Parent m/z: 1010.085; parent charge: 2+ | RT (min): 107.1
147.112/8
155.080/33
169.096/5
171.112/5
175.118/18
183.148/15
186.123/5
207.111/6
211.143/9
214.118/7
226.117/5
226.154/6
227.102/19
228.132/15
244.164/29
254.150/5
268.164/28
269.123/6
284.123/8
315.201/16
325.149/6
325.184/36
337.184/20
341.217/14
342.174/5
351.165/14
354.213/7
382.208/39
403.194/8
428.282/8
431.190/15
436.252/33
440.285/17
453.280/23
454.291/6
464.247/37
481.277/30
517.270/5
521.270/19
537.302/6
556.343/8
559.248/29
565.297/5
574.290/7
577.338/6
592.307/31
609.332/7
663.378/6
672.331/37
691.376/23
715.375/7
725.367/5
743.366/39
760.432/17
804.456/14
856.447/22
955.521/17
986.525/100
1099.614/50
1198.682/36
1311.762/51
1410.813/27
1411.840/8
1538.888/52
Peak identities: 147.112 [y1], 244.164 [y2], 315.201 [y3], 428.282 [y4], 556.343 [y5], 760.432 [y7], 986.525 [y9], 1099.614 [y10], 1198.682 [y11], 1311.762 [y12], 1538.888 [y15], 155.080 [b2], 268.164 [b3], 382.208 [b4], 481.277 [b5], 609.332 [b7], 226.154 [y2-H2O], 464.247 [b5-NH3], 521.270 [b6-NH3], 592.307 [b7-NH3], 691.376 [b8-NH3], 804.456 [b9-NH3], 354.213 [a4], 453.280 [a5], 169.096 [AP internal], 171.112 [AV internal], 183.148 [PL-CO internal], 186.123 [NV-CO internal], 211.143 [PL internal], 214.118 [NV internal], 227.102 [PE internal], 228.132 [LN internal], 284.123 [PEG internal], 325.184 [PLN internal], 341.217 [GAVL internal], 342.174 [NVGA internal], 431.190 [PEGF internal], 559.248 [PEGFQ internal], 672.331 [PEGFQL internal]
Interpretation: GPLNVGAVLVLPEGFQLAPK
Certainty: confident
Mods: none | Bond coverage: 15 of 19 | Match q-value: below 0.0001 | Precursor neutral mass: 2018.155 Da

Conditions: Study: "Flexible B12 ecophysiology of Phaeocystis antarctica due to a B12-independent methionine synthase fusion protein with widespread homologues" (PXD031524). Origin (species): Phaeocystis antarctica. Enzymatic digestion was performed using trypsin. Instrument = Q Exactive.